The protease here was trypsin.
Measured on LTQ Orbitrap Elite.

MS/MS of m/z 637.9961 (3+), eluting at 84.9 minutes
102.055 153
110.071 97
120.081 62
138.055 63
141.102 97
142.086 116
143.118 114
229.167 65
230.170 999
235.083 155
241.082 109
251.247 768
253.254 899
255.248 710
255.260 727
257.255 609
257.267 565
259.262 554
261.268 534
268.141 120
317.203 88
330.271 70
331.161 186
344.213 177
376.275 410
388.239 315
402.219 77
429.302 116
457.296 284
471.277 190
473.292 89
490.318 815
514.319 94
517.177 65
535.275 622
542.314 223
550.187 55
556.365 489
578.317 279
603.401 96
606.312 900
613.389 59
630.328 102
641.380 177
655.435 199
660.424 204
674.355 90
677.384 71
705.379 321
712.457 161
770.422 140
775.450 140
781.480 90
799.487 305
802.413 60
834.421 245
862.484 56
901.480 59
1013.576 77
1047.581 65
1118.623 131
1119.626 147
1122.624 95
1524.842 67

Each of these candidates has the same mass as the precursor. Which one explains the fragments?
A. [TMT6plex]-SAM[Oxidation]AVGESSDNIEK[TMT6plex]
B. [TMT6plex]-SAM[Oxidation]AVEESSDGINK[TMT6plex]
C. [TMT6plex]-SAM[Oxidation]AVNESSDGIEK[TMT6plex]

Answer: B ([TMT6plex]-SAM[Oxidation]AVEESSDGINK[TMT6plex]).

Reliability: very high, 99%
Fragment assignments: 102.055 (imm(E)); 230.170 (intact tag); 317.203 (b1); 376.275 (y1); 388.239 (b2); 471.277 (b3-CH4SO); 473.292 (y2-NH3); 490.318 (y2); 535.275 (b3); 542.314 (b4-CH4SO); 578.317 (a4); 603.401 (y3); 606.312 (b4); 641.380 (b5-CH4SO); 660.424 (y4); 677.384 (a5); 705.379 (b5); 770.422 (b6-CH4SO); 775.450 (y5); 834.421 (b6); 862.484 (y6)